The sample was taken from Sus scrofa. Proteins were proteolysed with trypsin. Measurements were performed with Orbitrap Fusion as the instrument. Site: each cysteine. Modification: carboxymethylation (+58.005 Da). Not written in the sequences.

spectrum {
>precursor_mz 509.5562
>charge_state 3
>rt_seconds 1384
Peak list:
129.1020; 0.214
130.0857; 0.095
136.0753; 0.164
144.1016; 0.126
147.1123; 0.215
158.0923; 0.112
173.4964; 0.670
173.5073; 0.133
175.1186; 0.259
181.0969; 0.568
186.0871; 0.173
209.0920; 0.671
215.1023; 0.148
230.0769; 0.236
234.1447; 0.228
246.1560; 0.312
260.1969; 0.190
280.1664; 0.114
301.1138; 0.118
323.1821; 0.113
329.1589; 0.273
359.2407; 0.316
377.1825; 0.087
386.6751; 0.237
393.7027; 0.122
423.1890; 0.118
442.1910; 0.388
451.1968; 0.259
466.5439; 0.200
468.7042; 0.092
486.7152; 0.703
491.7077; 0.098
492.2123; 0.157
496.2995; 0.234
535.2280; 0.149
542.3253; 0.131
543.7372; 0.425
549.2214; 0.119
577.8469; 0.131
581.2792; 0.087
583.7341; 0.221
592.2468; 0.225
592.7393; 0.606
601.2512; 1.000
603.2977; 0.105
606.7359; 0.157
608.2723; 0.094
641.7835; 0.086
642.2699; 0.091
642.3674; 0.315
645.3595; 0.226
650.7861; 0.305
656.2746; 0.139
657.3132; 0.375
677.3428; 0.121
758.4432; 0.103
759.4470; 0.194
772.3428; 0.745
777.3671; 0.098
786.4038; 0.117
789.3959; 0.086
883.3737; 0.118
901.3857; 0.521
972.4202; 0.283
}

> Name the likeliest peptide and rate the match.
EPVDNAEN[Deamidated]CHLAR
Match confidence: 99%

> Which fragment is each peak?
601.25 is y10^2, 772.34 is y6, 486.72 is y8^2, 209.09 is b2-18, 592.74 is y10-17^2, 901.39 is y7, 543.74 is y9^2, 442.19 is y7-18^2, 657.31 is y5, 359.24 is y3, 246.16 is y2, 650.79 is y11^2, 972.42 is y8, 329.16 is y5^2, 175.12 is y1, 451.20 is y7^2, 386.68 is y6^2, 230.08 is int DN, 496.30 is y4, 592.25 is y10-18^2, 466.54 is y12^3, 186.09 is int NA, 535.23 is y9-17^2, 215.10 is int VD, 883.37 is y7-18, 423.19 is b4-18, 301.11 is int DNA, 158.09 is y1-17, 608.27 is b6-18, 642.27 is y11-17^2, 641.78 is y11-18^2